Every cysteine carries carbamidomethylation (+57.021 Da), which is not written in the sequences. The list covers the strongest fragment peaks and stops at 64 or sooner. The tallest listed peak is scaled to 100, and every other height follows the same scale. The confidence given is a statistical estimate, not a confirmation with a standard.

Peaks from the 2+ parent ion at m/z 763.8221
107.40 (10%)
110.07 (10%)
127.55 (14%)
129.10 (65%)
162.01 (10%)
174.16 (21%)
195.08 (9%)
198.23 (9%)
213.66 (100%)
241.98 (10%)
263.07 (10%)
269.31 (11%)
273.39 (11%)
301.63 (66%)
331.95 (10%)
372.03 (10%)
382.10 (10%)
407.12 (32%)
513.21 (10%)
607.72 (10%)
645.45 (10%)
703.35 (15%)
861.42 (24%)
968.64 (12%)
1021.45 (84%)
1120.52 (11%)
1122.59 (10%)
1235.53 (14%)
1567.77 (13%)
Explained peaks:
407.12: b4+
703.35: y6+
861.42: y8+
1021.45: y9+
1120.52: y10+
1235.53: y11+
Peptide matches:
1. SGM[Oxidation]DVCSAGWLGDR: 0.90
Mods: oxidation on M3; Elemental formula: C61H95N19O23S2; Calculated mass: 1525.6290 Da; Precursor error: +0.4 ppm; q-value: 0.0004

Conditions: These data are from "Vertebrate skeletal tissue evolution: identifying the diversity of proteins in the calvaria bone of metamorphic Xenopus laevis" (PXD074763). Species sampled: Xenopus laevis. Sample details: material: calvaria bone (frontoparietal); time: stage NF60 (metamorphic tadpole). Proteins were proteolysed with trypsin. Analysis was carried out on Q Exactive HF-X. The peak lists were processed by MaxQuant, which moves fragments of known charge to their 1+ m/z.